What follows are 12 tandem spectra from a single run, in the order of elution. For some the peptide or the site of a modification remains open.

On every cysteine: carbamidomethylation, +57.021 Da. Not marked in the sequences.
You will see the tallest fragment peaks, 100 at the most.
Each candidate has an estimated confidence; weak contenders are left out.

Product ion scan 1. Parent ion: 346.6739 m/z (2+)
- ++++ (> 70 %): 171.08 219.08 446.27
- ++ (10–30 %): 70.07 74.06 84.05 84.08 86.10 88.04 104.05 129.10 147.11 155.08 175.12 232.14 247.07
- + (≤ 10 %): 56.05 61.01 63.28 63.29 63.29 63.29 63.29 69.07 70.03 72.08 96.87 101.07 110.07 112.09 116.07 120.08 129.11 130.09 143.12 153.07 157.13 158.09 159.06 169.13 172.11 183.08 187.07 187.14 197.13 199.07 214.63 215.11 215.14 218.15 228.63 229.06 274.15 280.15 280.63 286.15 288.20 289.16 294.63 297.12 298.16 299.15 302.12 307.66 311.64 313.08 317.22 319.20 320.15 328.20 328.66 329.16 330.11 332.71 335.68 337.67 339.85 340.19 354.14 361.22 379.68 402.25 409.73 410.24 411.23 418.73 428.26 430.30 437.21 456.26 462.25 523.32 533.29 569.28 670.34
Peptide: unassigned

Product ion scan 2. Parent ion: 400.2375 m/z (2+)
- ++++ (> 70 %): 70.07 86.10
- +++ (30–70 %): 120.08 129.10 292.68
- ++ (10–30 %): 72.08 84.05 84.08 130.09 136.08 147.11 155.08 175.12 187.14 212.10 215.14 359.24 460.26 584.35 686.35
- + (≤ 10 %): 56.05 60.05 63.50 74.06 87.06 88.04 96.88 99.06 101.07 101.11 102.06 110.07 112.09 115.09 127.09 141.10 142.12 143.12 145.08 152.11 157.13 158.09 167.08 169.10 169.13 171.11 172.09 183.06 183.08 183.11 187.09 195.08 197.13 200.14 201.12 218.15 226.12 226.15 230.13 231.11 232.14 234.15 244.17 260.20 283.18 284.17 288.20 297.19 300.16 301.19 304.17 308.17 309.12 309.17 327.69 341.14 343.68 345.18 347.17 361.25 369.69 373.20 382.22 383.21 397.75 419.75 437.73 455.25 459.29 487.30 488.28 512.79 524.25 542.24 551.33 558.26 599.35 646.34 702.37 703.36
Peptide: TVTHTLK - speculative, 30%
Peak identities:
immonium V	72.08
a1	74.06
immonium K-NH3	84.08
immonium L/I	86.10
immonium K	101.11
immonium H	110.07
y1-H2O	129.10
y1-NH3	130.09
y1	147.11
b2-H2O	183.11
b2	201.12
y2	260.20
y3	361.25
y5	599.35

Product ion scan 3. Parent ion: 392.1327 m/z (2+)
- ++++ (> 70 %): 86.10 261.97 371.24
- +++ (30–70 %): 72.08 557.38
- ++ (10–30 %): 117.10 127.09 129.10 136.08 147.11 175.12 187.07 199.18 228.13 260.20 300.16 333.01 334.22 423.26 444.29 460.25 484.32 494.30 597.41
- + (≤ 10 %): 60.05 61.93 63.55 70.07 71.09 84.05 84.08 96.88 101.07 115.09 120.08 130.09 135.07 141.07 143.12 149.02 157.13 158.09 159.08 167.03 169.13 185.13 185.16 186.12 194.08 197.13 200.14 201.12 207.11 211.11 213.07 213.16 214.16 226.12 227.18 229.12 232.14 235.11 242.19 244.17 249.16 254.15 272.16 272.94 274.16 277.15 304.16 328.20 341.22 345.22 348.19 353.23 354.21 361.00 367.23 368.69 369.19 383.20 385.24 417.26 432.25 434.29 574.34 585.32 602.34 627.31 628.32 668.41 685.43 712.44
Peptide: no reliable match
Part of the spectrum fits: ADLIPVR, charge 2, m/z 392.24; its peaks: y1 175.12, b2 187.07, b3 300.16, y3 371.24, y4 484.32, y5 597.41, y6 712.44

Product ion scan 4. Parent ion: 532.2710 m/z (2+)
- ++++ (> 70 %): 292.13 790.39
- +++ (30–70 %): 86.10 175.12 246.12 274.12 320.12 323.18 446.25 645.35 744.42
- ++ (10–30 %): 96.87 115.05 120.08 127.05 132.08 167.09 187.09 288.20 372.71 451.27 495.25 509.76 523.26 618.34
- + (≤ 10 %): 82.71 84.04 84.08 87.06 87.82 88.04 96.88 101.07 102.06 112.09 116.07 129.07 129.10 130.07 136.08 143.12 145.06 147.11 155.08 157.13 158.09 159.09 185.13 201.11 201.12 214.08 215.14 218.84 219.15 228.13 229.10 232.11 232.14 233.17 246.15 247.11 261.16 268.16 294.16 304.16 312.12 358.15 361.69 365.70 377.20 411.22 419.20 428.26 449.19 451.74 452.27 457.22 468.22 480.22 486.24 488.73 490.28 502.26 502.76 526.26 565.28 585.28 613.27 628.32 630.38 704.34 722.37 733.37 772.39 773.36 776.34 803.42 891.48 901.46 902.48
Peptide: not identified

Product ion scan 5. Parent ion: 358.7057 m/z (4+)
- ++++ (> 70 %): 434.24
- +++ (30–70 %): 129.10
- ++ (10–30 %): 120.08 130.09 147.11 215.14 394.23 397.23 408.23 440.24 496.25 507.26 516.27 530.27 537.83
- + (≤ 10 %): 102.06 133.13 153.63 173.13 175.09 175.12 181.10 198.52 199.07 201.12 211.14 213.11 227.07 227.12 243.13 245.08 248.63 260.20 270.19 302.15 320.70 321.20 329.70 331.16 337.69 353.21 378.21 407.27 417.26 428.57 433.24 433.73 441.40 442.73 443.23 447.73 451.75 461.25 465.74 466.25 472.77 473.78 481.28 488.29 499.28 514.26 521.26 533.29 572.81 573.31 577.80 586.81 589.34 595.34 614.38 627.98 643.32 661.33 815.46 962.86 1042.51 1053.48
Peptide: no reliable match

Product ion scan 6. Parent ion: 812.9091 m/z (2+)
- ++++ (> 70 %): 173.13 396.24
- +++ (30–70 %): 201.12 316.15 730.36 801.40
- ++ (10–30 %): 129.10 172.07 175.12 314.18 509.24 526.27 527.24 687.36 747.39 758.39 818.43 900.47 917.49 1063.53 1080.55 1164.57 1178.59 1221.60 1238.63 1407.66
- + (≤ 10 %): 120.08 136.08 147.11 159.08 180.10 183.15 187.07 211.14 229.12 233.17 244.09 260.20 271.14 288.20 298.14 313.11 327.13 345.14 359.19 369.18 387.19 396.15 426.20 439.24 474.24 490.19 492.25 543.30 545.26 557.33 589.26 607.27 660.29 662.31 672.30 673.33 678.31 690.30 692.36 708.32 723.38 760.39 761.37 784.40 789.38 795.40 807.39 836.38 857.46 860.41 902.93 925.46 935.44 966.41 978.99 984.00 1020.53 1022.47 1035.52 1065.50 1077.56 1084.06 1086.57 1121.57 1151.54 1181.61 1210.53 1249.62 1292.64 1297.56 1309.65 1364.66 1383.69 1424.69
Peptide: none found

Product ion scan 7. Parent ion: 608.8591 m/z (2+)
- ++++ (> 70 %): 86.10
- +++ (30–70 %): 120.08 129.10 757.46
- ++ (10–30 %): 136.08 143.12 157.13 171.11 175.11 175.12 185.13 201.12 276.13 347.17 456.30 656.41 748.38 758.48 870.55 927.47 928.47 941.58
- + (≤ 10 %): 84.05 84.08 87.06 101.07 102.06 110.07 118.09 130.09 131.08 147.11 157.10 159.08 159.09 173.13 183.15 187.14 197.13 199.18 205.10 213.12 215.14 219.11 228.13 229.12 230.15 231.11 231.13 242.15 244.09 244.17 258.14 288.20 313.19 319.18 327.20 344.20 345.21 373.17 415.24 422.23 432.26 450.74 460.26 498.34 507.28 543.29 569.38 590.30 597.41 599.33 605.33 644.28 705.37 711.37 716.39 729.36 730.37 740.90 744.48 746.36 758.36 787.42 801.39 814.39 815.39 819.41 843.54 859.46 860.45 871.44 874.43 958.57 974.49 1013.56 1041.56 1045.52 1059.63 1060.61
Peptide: AGFALTSLPLAR - good, 95%
Intensity explained: 41%
Peak identities:
immonium L/I	86.10
a2	101.07
immonium F	120.08
y1	175.12
b3	276.13
a4	319.18
b4	347.17
a5	432.26
y4	456.30
b5	460.26
b6-H2O	543.29
y5	569.38
y6	656.41
y7	757.46
y8	870.55
y9	941.58

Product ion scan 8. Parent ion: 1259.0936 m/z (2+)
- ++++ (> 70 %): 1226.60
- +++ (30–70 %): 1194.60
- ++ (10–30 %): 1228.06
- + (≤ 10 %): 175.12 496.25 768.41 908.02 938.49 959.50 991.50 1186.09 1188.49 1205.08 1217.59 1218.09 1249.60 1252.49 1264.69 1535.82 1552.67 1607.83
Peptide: no confident match

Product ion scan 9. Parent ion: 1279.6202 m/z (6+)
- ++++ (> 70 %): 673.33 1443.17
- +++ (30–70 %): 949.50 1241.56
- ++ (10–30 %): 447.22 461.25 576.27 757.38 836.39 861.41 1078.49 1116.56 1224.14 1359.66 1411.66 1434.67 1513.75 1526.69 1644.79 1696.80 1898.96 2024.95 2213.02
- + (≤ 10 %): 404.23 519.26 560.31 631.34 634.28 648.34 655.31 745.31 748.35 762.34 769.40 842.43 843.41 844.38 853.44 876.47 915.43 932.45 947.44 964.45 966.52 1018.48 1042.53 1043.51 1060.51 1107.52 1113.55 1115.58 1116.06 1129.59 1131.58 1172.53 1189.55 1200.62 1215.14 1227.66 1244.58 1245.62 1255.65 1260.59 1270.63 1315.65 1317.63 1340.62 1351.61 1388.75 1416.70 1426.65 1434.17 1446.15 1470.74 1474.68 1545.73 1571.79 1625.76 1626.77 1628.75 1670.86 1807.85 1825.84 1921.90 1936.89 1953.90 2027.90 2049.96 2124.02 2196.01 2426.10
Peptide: no confident match

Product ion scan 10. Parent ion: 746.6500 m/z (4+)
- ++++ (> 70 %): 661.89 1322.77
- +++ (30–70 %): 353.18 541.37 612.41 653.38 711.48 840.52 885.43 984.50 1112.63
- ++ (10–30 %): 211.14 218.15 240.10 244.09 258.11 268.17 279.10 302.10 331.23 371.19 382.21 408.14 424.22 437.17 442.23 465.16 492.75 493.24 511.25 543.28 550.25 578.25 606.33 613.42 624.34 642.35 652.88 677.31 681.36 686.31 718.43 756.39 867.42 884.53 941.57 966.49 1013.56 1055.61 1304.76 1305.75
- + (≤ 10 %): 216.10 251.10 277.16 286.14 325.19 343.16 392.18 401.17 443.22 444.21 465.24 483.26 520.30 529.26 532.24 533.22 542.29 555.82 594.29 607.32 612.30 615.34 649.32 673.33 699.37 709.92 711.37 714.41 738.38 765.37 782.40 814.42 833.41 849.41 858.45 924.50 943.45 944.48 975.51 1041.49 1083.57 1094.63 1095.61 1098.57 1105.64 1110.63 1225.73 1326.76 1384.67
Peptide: no reliable match

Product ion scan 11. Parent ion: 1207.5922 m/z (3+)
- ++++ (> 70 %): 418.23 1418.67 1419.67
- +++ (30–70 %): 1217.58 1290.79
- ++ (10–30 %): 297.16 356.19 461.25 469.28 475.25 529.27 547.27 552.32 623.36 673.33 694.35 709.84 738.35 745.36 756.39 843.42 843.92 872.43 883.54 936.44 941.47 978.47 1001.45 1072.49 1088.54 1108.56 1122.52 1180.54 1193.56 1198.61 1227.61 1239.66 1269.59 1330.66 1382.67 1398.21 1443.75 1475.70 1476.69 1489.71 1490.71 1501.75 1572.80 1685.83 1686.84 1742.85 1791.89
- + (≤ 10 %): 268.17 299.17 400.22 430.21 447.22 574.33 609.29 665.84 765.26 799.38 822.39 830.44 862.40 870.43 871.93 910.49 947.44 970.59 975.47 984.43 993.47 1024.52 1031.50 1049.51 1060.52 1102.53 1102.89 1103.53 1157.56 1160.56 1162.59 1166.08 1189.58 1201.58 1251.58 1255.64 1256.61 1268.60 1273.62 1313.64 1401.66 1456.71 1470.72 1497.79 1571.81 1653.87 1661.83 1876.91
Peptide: no peptide assigned

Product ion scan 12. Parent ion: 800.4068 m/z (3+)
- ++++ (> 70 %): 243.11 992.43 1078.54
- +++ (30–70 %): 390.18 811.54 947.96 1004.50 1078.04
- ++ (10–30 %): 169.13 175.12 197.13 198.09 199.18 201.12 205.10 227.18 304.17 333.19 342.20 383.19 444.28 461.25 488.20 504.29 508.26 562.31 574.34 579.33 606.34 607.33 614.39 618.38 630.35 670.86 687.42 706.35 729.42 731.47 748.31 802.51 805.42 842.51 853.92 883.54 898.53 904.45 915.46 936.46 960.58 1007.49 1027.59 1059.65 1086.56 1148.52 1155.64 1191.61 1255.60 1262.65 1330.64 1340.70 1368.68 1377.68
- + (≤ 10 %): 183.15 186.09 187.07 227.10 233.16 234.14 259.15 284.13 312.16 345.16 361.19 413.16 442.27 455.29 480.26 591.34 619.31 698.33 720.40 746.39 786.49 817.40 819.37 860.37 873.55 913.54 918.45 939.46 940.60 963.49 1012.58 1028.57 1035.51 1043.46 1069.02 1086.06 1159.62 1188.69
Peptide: unknown

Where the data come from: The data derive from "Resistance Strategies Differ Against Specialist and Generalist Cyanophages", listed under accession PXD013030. Recorded for this sample: organism: Synechococcus; treatment: cyanophage infection. Cleaved with trypsin. Fragment spectra were generated by HCD and measured on Q Exactive.